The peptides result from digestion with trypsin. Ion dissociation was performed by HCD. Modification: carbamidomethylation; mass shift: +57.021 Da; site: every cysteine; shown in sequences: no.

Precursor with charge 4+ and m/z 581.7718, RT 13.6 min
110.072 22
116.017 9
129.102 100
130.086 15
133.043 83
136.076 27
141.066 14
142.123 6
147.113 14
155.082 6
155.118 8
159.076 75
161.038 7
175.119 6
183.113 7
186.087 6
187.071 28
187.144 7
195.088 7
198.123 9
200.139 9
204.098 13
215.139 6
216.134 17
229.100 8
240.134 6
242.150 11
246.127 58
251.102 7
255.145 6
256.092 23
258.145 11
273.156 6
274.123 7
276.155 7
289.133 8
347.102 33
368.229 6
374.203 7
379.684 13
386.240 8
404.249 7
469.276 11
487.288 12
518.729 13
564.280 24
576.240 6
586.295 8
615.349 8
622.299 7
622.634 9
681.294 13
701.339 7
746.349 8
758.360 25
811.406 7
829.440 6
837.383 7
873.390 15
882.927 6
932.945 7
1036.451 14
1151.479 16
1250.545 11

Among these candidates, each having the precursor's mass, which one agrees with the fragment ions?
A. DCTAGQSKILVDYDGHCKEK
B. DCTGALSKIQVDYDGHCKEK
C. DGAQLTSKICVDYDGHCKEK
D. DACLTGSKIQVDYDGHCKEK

Option D: DACLTGSKIQVDYDGHCKEK. The b and y ions that match come to 13 for A, 14 for B, 14 for C and 18 for D.

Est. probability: 0.99
Peak labels:
imm(H)	110.072
y1-18	129.102
y1-17	130.086
imm(C(cam))	133.043
imm(Y)	136.076
y1	147.113
a2	159.076
b2	187.071
internal LT-28	187.144
internal GH	195.088
internal SK-18	198.123
internal LT	215.139
internal SK	216.134
internal IQ	242.150
internal CL-28	246.127
internal GSK-18	255.145
y2-18	258.145
internal GSK	273.156
internal CL	274.123
y2	276.155
internal CK	289.133
b3	347.102
internal TGSK	374.203
y6^2+	379.684
y3-18	386.240
y3	404.249
y8^2+	518.729
y4	564.280
y9^2+	576.240
y16^3+	622.299
y16^3+ iso1	622.634
y11-17^2+	681.294
y5	701.339
y12^2+	746.349
y6	758.360
y7	873.390
y16^2+	932.945
y8	1036.451
y9	1151.479
y10	1250.545